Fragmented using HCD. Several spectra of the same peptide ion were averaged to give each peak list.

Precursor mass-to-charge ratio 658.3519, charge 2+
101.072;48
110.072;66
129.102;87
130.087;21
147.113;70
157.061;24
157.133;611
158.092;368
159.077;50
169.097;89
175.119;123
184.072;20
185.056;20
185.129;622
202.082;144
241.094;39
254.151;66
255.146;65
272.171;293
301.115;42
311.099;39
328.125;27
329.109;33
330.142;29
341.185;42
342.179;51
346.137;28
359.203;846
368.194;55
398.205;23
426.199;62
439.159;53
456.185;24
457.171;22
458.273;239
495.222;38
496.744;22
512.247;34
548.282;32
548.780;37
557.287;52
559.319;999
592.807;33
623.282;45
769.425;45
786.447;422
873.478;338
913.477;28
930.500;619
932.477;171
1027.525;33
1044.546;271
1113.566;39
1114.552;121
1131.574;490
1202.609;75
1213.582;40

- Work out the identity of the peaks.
  Q immonium 101.072, a2 157.133, y1-NH3 158.092, internal AS 159.077, y1 175.119, internal SN-H2O 184.072, b2 185.129, internal SN 202.082, b3-H2O 254.151, y2-NH3 255.146, internal ASNG 330.142, y3-NH3 342.179, internal SNGS 346.137, y3 359.203, b4-H2O 368.194, b5-NH3 426.199, y4 458.273, b6-H2O 512.247, y11-H2O 2+ 557.287, y5 559.319, y12-H2O 2+ 592.807, y7-NH3 769.425, y7 786.447, y8 873.478, y9-NH3 913.477, y9 930.500, y11-H2O 1113.566, y11-NH3 1114.552, y11 1131.574, y12 1202.609

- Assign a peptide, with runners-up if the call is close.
  LASNGSQVTVSPR
Match confidence: 99%
Close rivals: none